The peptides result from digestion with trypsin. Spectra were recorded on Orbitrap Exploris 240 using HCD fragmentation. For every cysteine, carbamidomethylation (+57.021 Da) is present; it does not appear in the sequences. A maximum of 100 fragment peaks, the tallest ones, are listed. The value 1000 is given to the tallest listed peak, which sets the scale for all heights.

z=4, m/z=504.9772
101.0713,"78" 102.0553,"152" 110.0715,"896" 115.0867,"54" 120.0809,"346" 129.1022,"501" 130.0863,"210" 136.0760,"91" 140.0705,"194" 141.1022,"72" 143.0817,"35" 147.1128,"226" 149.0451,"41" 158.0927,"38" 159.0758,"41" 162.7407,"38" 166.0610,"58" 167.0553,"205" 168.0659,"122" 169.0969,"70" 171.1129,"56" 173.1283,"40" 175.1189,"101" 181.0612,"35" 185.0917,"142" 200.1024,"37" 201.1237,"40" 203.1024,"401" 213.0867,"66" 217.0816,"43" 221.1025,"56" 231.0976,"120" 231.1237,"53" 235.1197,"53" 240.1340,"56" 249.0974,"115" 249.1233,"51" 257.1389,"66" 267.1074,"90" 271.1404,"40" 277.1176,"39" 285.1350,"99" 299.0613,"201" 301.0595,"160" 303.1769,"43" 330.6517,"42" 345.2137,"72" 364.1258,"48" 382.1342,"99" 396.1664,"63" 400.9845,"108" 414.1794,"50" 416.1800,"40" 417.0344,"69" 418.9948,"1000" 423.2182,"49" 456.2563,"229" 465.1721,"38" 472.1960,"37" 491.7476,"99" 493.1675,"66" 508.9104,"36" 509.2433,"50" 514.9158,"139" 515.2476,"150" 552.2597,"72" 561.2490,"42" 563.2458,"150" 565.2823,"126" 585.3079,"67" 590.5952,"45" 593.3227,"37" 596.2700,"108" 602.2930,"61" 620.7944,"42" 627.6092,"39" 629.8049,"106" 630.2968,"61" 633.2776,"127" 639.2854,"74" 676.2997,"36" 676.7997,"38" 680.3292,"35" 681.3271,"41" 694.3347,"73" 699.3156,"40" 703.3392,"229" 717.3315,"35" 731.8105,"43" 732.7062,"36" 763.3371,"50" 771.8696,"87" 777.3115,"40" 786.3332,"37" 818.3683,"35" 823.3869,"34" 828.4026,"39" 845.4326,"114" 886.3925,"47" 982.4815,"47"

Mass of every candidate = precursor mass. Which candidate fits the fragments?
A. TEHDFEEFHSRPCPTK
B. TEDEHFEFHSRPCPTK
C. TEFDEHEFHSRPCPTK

Choose B, TEDEHFEFHSRPCPTK.

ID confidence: high, 99%
Fragment ions: 110.0715 Imm-H | 129.1022 y1-H2O | 203.1024 a2 | 120.0809 Imm-F | 703.3392 y11^2+ | 147.1128 y1 | 130.0863 y1-NH3 | 102.0553 Imm-E | 515.2476 y12^3+ M+1 | 514.9158 y12^3+ | 565.2823 y9^2+ | 231.0976 b2 | 845.4326 y7 | 596.2700 y14^3+ | 629.8049 y10^2+ | 382.1342 internal DEH | 491.7476 y8^2+ | 771.8696 y12^2+ | 639.2854 y15^3+ | 694.3347 y11-H2O^2+ | 345.2137 y3 | 213.0867 b2-H2O | 396.1664 internal EHF-H2O | 602.2930 y5 | 414.1794 internal EHF | 423.2182 y7^2+ | 364.1258 internal DEH-H2O | 982.4815 y8 | 561.2490 internal HFEF | 620.7944 y10-H2O^2+ | 828.4026 y7-NH3